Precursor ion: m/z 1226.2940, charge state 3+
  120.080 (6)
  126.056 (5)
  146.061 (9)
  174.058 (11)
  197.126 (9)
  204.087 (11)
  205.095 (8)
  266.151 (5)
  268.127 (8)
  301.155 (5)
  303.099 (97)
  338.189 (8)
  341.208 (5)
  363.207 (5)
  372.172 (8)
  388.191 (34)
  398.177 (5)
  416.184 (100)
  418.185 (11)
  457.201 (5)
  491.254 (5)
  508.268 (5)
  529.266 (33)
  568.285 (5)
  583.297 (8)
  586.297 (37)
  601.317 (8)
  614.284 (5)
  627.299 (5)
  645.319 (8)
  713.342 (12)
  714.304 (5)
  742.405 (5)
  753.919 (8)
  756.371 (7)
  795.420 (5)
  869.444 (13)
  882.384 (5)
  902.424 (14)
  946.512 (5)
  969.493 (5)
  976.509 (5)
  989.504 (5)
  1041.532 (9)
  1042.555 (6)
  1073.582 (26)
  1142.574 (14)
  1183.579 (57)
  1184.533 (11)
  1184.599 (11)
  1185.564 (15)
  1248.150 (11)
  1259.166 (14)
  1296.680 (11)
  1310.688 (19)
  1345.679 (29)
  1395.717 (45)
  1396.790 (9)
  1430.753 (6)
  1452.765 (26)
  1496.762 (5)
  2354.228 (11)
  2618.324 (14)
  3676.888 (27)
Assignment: [Acetyl]-MELLGSTLTATYAHPRPTPTSLLPAISTMASSYR
Confidence: highly likely, 90%
Other candidates: n/a
Mods: acetylation on the N-terminus
Chemical formula: C162H262N42O51S2
Calculated monoisotopic mass: 3675.8641 Da
Precursor error: -1.1 ppm
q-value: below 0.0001
Precursor neutral mass: 3675.860 Da
Peak annotations:
  120.080 (6) (?)
  126.056 (5) (?)
  146.061 (9) (a1)
  174.058 (11) (b1)
  197.126 (9) (?)
  204.087 (11) (?)
  205.095 (8) (?)
  266.151 (5) (?)
  268.127 (8) (?)
  301.155 (5) (?)
  303.099 (97) (b2)
  338.189 (8) (?)
  341.208 (5) (?)
  363.207 (5) (?)
  372.172 (8) (?)
  388.191 (34) (a3)
  398.177 (5) (b3-H2O)
  416.184 (100) (b3)
  418.185 (11) (?)
  457.201 (5) (?)
  491.254 (5) (?)
  508.268 (5) (?)
  529.266 (33) (b4)
  568.285 (5) (b5-H2O)
  583.297 (8) (y11-H2O(2+))
  586.297 (37) (b5)
  601.317 (8) (?)
  614.284 (5) (?)
  627.299 (5) (?)
  645.319 (8) (?)
  713.342 (12) (?)
  714.304 (5) (?)
  742.405 (5) (?)
  753.919 (8) (?)
  756.371 (7) (b7-H2O)
  795.420 (5) (?)
  869.444 (13) (b8-H2O)
  882.384 (5) (?)
  902.424 (14) (?)
  946.512 (5) (?)
  969.493 (5) (?)
  976.509 (5) (?)
  989.504 (5) (?)
  1041.532 (9) (b10-H2O)
  1042.555 (6) (?)
  1073.582 (26) (y20(2+))
  1142.574 (14) (b11-H2O)
  1183.579 (57) (y11)
  1184.533 (11) (?)
  1184.599 (11) (?)
  1185.564 (15) (?)
  1248.150 (11) (?)
  1259.166 (14) (y23(2+))
  1296.680 (11) (y12)
  1310.688 (19) (?)
  1345.679 (29) (?)
  1395.717 (45) (y26(2+))
  1396.790 (9) (?)
  1430.753 (6) (?)
  1452.765 (26) (?)
  1496.762 (5) (y14)
  2354.228 (11) (y22)
  2618.324 (14) (y24)
  3676.888 (27) (precursor)

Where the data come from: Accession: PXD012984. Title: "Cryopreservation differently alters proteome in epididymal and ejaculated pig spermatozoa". Species of origin: Sus scrofa domesticus. Sperm pellets extracted in urea/thiourea/CHAPS buffer, cleaned by 1D SDS-PAGE, in-gel trypsin digestion; nanoLC C18 180 min gradient on TripleTOF 5600, data-dependent acquisition for the spectral library and SWATH for quantification. Conditions of this sample: material: spermatozoa. Cleaved with trypsin. MS/MS acquired on TripleTOF 5600.